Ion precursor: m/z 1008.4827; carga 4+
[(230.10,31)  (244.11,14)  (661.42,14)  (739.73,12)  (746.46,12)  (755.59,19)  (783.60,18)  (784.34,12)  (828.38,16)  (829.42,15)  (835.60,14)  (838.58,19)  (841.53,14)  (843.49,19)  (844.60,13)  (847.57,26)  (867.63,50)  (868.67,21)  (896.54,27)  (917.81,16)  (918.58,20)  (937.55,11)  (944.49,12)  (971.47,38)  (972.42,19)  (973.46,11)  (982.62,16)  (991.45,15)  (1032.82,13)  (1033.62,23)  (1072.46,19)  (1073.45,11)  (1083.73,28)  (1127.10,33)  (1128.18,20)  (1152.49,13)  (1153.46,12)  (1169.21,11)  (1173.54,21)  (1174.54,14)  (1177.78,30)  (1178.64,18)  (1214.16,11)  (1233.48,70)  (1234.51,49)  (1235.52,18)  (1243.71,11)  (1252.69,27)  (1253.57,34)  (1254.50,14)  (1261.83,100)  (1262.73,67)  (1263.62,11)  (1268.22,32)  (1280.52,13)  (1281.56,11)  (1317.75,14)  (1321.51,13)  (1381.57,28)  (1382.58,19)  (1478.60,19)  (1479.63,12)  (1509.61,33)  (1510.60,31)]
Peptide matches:
1) TQSEESR[Label:13C(6)15N(4)]PQSLQQPATSTTETPASPAHTTPQTQSTSGR[Label:13C(6)15N(4)], firm, 99%
Mods: a heavy SILAC label on R7 and a heavy SILAC label on R38
Error: +0.1 ppm
Share of listed intensity explained: 56%
Bond coverage: 15 of 37
Protein: Cyclic AMP-dependent transcription factor ATF-2 (ATF2, P15336)
Protein positions: 305-342
Taxon: Homo sapiens
Stretches of unproven order: T1-Q2, S3-R7, P8-L11, P14-A15, E20-T21, P22-A23, P25-H27, P30-R38
Ions assigned: y25++ 1261.83 | b23++ 1233.48 | y17++ 867.63 | y9 971.47 | b11 1253.57 | y22++ 1127.10 | b13 1509.61 | y36+++ or b24-H2O++ 1268.22 | b13 M+1 1510.60 | b2 230.10 | y23++ 1177.78 | b12 or y13 1381.57 | y21++ 1083.73 | y25-H2O++ 1252.69 | y11 1173.54 | y10 1072.46 | b13++ 755.59 | y9 M+1 972.42 | y14 1478.60 | y15++ 783.60 | b7 828.38 | y19++ 982.62 | b11 M+1 1254.50 | y11 M+1 1174.54 | y25+++ 841.53 | y20++ 1032.82 | y14 M+1 1479.63 | y7 or b13-H2O++ 746.46 | y10 M+1 1073.45

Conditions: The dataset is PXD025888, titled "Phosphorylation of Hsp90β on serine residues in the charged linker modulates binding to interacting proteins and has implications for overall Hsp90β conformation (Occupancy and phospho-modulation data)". The origin of the sample is Homo sapiens. Tandem mass spectra were obtained on Orbitrap Fusion. Expect fragment mass errors of up to 0.5 m/z.